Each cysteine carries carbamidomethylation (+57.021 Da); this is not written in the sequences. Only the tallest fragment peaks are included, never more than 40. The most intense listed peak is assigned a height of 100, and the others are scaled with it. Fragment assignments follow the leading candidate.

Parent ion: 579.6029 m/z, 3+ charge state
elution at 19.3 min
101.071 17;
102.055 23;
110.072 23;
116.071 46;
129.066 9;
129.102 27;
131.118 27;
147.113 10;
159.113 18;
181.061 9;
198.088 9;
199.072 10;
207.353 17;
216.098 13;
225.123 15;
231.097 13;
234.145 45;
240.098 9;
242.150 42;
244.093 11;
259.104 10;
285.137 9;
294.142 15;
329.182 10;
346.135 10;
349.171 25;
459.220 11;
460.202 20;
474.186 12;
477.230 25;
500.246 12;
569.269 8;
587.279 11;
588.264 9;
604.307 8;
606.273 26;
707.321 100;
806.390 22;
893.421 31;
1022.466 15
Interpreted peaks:
imm Q 101.071
imm E 102.055
y(1)-H2O 129.102
y(1) 147.113
internal-QS-H2O 198.088
internal-QS 216.098
b(2)-NH3 225.123
internal-TE 231.097
y(2) 234.145
b(2) 242.150
internal-QD 244.093
internal-SGN 259.104
b(3) 329.182
internal-SGNS 346.135
y(3) 349.171
y(4)-H2O 459.220
y(4)-NH3 460.202
internal-TEQD 474.186
y(4) 477.230
b(5) 500.246
b(6)-H2O 569.269
b(6) 587.279
y(5)-H2O 588.264
y(5) 606.273
y(6) 707.321
y(7) 806.390
y(8) 893.421
y(9) 1022.466
Likeliest peptide: LQSGNSQESVTEQDSK
Estimated probability: 99%
Modified residues: none; Backbone bonds with an ion: 13 of 15; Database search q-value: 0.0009; Residues whose order the peaks leave open: L1-Q2, G4-N5

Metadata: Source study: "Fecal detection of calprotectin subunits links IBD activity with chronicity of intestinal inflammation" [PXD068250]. Sample organism: Homo sapiens. Digested with trypsin. Instrument used: Orbitrap Eclipse. Fragmentation used: HCD.